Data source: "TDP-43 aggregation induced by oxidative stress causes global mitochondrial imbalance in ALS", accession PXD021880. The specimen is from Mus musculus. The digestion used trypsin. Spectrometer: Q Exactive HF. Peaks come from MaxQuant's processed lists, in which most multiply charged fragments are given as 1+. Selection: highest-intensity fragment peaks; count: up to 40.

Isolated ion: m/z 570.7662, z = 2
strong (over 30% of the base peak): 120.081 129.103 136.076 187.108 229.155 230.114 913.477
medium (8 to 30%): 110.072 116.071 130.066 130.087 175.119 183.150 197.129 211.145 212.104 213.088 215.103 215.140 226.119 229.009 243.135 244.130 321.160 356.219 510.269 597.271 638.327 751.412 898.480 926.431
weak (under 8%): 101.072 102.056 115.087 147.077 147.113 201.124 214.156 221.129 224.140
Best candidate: DVDTIFEC[Propionamide]K
Conf.: 0.90
PTMs: propionamide on C8 | Bonds covered: 4 of 8 | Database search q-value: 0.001 | Protein: Zinc finger protein 800 (Znf800, Q0VEE6) | Measured neutral mass: 1139.518 Da | Residues the ladder does not order: D1-V2, D3-I5, F6-E7
What each peak is: 102.056 [Imm-E], 120.081 [Imm-F], 129.103 [y1-H2O], 130.087 [y1-NH3], 147.113 [y1], 187.108 [a2], 215.103 [b2], 321.160 [y2], 597.271 [y4], 926.431 [y7]